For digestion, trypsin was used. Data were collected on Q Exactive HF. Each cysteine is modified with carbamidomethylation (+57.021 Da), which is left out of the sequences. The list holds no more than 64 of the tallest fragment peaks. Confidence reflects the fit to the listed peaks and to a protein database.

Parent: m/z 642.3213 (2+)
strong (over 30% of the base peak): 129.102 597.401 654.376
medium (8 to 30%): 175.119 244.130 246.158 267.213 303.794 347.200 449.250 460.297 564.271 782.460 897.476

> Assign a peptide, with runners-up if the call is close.
GVDDDKGHITAR
Confidence in the match: secure, 99%
Also possible: -

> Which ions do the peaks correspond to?
y_1 +R 175.119, y_2 +A 246.158, y_3 +T 347.200, y_4 +I 460.297, y_6 +GH 654.376, y_7 +K 782.460, y_8 +D 897.476, y_8^2 449.250, y_10^2 +DD 564.271, a_2 129.102, a_3 244.130

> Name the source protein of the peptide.
Peptidase, M20/M25/M40 family protein (SPD_0152, A0A0H2ZLI6, Streptococcus pneumoniae), residues 120 to 131.

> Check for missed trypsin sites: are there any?
1 (after K6).

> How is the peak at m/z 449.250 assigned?
m/z 449.250, ion y_8^2, the last 8 residues (DKGHITAR), charge 2+.

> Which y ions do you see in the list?
y1, y2, y3, y4, y6, y7, y8 and y10.